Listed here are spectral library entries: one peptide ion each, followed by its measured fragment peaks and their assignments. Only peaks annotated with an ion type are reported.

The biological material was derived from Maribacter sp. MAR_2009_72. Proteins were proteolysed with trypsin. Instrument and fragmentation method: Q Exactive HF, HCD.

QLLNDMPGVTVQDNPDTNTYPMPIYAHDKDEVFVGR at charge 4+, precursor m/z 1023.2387
<peaks>
937.467:100 <y_16^2+>,
823.420:48 <y_14^2+>,
1283.109:47 <y_22^2+>,
567.279:44 <b_5-17>,
1018.998:34 <y_17^2+>,
1126.541:30 <y_19^2+>,
697.343:28 <b_6-18>,
1069.526:24 <b_10>,
715.343:23 <b_6>,
698.328:23 <b_6-17>,
1274.602:22 <y_22-17^2+>,
1873.942:22 <y_16>,
1177.076:22 <y_20^2+>,
1645.834:20 <y_14>,
706.390:16 <y_6>,
949.512:16 <y_8>,
968.490:16 <b_9>,
1201.591:16 <y_10>,
343.161:14 <int LND>,
1435.699:13 <y_12>,
566.295:13 <b_5-18>,
1272.633:13 <y_11>,
1051.528:12 <b_10-18>,
1064.535:11 <y_9>,
1274.102:11 <y_22-18^2+>,
1234.580:11 <y_21^2+>,
951.475:10 <b_9-17>,
855.744:9 <y_22^3+>,
355.238:9 <b_3>,
358.136:9 <int QDN>
</peaks>
Assignment confidence: firm, 99%

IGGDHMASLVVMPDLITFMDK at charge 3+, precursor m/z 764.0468
<peaks>
1079.545:100 <y_9>,
981.483:92 <b_10>,
882.411:48 <b_9>,
641.295:37 <y_5>,
173.129:33 <int SL-28>,
326.171:29 <int PDL>,
213.087:22 <int PD>,
201.124:22 <int SL>,
867.464:22 <y_7>,
849.459:21 <y_7-18>,
1211.590:20 <b_12>,
769.329:19 <b_8>,
187.144:18 <int IT-28>,
754.381:17 <y_6>,
1210.586:17 <y_10>,
215.139:15 <int IT>,
540.778:15 <b_11^2+>,
262.141:11 <y_2>,
1309.653:10 <y_11>,
200.140:10 <a_3>,
751.319:10 <b_8-18>,
682.295:9 <b_7>,
197.129:9 <int IT-18>,
393.180:8 <y_3>,
439.256:8 <int PDLI>
</peaks>
Assignment confidence: firm, 99%

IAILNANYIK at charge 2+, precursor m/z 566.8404
<peaks>
86.097:100 <Imm-L/I>,
185.128:30 <b_2>,
157.134:22 <a_2>,
835.466:22 <y_7>,
722.383:21 <y_6>,
136.076:14 <Imm-Y>,
129.103:11 <y_1-18>,
948.546:10 <y_8>,
298.212:10 <b_3>,
199.180:9 <int IL-28>,
84.081:8 <Imm-K-17>,
147.113:7 <y_1>,
608.338:6 <y_5>,
186.087:6 <int NA>,
1019.593:5 <y_9>,
130.087:5 <y_1-17>,
227.176:4 <int IL>,
537.300:4 <y_4>,
423.261:3 <y_3>
</peaks>
Assignment confidence: firm, 99%